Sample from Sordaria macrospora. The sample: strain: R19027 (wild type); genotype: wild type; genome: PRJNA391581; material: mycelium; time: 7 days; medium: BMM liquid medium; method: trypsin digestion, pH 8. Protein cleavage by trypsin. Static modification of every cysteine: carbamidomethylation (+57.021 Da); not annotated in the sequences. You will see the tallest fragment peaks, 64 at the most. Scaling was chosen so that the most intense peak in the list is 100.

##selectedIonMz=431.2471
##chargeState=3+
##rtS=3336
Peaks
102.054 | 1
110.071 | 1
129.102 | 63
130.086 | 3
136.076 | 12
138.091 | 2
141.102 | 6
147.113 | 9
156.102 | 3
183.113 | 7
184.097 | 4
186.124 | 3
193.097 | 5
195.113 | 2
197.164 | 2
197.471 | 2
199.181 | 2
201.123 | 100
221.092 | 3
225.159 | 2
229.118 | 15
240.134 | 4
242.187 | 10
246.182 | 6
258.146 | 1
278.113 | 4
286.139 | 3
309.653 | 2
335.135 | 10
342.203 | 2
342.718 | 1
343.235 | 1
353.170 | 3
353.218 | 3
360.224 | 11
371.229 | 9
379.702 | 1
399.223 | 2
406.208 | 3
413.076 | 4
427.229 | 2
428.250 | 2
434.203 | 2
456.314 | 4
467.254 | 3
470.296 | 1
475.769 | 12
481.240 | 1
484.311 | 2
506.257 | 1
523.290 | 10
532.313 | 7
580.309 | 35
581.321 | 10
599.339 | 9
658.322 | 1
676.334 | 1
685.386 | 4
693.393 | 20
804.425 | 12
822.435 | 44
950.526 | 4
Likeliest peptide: DLLKELGYNVK - near certain
Mods: none; Molecular formula: C59H98N14O18; Mass error: +0.9 ppm; Intensity explained: 84%; Bonds covered: 9 of 10; From protein: Acyl-protein thioesterase 1 (SMACR_05471, A0A8S8ZH91); Location: 195-205; Observed mass: 1290.719 Da
Interpreted peaks:
102.054: Imm-E
129.102: y1-H2O
130.086: y1-NH3
136.076: Imm-Y
147.113: y1
193.097: internal GY-CO
201.123: a2
221.092: internal GY
229.118: b2
240.134: internal KE-H2O
242.187: internal LK
246.182: y2
258.146: internal KE
278.113: internal YN
335.135: internal GYN
342.203: b3
353.218: internal LKE-H2O
360.224: y3
371.229: internal LKE
428.250: internal KELG
434.203: internal GYNV
467.254: y8-NH3²⁺
470.296: b4
475.769: y8²⁺
484.311: internal LLKE
506.257: y4-NH3
523.290: y4
532.313: y9²⁺
580.309: y5
599.339: b5
693.393: y6
804.425: y7-H2O
822.435: y7
950.526: y8